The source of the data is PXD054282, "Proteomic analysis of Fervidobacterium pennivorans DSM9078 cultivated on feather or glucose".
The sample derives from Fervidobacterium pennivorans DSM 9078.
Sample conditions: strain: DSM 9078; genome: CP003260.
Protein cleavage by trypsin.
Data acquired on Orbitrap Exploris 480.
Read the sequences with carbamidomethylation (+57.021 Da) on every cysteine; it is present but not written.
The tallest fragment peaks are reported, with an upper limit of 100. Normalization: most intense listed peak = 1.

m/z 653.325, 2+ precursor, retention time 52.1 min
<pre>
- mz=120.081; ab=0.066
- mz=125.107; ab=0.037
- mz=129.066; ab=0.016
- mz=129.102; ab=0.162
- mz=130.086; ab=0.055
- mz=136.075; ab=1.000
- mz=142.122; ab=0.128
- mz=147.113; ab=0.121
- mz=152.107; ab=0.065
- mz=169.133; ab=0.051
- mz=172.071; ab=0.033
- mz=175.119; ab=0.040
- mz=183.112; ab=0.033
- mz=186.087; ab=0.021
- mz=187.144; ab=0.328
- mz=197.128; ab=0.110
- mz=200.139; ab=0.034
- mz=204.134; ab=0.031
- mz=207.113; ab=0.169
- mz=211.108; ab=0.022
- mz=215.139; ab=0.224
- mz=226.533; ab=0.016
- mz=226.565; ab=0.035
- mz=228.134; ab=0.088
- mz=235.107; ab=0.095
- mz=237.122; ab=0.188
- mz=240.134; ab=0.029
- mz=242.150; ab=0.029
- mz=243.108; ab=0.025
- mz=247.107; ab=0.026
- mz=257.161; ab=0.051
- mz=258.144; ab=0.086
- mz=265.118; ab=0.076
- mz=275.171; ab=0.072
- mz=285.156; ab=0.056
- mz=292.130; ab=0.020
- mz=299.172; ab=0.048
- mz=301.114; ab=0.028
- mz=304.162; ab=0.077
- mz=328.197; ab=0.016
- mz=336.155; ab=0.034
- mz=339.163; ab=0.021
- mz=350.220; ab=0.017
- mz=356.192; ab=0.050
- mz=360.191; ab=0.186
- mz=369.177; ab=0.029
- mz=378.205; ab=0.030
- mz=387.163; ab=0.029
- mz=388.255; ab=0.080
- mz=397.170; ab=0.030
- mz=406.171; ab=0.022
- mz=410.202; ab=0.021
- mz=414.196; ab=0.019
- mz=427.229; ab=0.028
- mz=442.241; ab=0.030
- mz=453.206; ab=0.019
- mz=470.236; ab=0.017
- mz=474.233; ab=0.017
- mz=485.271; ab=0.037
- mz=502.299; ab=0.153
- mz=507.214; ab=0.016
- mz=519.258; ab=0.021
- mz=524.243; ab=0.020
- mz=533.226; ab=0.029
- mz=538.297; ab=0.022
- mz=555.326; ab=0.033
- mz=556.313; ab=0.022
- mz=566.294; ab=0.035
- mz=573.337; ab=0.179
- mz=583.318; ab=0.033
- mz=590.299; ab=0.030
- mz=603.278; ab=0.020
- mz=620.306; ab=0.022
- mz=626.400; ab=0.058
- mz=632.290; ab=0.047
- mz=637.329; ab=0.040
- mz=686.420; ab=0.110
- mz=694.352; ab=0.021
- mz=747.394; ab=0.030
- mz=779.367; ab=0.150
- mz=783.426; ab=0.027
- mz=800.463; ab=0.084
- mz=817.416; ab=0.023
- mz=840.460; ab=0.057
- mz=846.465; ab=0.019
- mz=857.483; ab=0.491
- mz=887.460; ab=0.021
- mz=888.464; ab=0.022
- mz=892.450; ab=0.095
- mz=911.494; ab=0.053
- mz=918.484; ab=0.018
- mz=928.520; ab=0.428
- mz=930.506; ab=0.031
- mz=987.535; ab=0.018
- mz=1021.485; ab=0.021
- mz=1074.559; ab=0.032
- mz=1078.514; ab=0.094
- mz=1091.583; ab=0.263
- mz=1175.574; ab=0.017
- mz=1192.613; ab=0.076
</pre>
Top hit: LNGEIFVNDER
Estimated confidence: 0.90
Cleavages seen: 8 of 10
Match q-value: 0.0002
Source protein: Domain HDIG-containing protein (Ferpe_1379, H9UD61)
Protein positions: 181-191
Neutral mass: 1304.635 Da
Explained peaks: immonium F 120.081, y1+ 175.119, a2+ 200.139, b2-NH3+ 211.108, b2+ 228.134, a3+ 257.161, b3+ 285.156, y2+ 304.162, b4-NH3+ 397.170, b4+ 414.196, y4+ 533.226, y6+ 779.367, b8+ 887.460, b8+ 13C 888.464, y7+ 892.450, y8+ 1021.485, y9+ 1078.514
Probable co-eluting peptide: LTYAGNLANLQK (2+), giving y1+ 147.113, b2+ 215.139, y2+ 275.171, y3+ 388.255, y4+ 502.299, y5+ 573.337, b6+ 620.306, y6+ 686.420, y7+ 800.463, y8+ 857.483, y9+ 928.520, y10+ 1091.583